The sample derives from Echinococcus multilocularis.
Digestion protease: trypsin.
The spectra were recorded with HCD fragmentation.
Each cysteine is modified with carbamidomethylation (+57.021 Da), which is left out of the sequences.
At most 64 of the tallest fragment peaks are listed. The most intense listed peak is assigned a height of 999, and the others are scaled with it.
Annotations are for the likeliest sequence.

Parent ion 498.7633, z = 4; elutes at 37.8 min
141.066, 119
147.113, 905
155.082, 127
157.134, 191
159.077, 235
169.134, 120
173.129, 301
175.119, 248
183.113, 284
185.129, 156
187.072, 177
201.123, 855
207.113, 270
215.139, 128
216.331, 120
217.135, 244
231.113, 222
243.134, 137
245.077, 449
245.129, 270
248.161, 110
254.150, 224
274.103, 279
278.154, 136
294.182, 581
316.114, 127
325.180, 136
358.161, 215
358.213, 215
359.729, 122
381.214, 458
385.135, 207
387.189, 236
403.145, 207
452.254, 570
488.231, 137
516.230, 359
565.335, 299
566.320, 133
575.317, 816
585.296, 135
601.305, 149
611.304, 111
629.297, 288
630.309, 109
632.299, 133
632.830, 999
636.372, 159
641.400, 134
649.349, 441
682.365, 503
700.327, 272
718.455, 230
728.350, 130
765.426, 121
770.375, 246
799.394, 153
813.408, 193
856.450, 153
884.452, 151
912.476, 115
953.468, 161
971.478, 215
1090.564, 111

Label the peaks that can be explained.
- internal-SA-18, 141.066
- y1, 147.113
- internal-AL-28, 157.134
- internal-SA, 159.077
- a2, 173.129
- b2-18, 183.113
- internal-AL, 185.129
- internal-AD, 187.072
- b2, 201.123
- internal-EL-28, 215.139
- internal-EL, 243.134
- internal-DE, 245.077
- b3-18, 254.150
- internal-SAD, 274.103
- y2, 294.182
- internal-ADE, 316.114
- internal-DEL, 358.161
- y3, 381.214
- b4, 387.189
- internal-SADE, 403.145
- y4, 452.254
- b5, 516.230
- y5, 565.335
- y10^2, 575.317
- b6-18, 611.304
- b11^2, 629.297
- y11^2, 632.830
- y6, 636.372
- y12^2, 682.365

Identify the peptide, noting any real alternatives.
* LSADELVDEREVALASFK	0.99

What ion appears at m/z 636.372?
m/z 636.372 is identified as y6, representing the last 6 residues (ALASFK), charge 1+.